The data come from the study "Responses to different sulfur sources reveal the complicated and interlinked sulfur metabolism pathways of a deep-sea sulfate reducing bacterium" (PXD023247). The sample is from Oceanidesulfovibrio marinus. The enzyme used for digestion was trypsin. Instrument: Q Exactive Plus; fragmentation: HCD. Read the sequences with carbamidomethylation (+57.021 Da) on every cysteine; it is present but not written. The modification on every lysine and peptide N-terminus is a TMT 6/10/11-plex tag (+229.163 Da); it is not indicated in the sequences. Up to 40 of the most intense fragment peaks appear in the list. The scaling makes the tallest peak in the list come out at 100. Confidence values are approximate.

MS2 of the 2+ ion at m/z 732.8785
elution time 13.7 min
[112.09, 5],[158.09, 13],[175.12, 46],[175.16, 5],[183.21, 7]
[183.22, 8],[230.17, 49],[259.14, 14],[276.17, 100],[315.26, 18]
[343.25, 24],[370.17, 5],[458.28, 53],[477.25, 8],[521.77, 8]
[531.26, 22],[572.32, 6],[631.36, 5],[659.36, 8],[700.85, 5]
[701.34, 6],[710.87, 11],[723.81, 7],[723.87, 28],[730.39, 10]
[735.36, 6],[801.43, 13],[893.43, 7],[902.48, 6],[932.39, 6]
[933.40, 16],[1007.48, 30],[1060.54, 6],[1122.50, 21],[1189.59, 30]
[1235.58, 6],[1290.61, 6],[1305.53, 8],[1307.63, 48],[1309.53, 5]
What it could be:
#1 IDNSAATSAETR 0.99
Precursor mass error: +0.4 ppm
Matched intensity: 73%
Protein match: Uncharacterized protein (DQK91_04575, A0A6P1ZK23)
Residues: 5-16
Organism: Oceanidesulfovibrio marinus
Peak assignments: 112.09 is R-NH3 immonium, 158.09 is y1-NH3, 175.12 is y1, 230.17 is whole tag, 259.14 is y2-NH3, 276.17 is y2, 315.26 is a1, 343.25 is b1, 458.28 is b2, 572.32 is b3, 631.36 is a4, 659.36 is b4, 723.87 is p-H2O^2, 730.39 is b5, 735.36 is y7, 801.43 is b6, 893.43 is y9, 902.48 is b7, 1007.48 is y10, 1060.54 is b9, 1122.50 is y11, 1189.59 is b10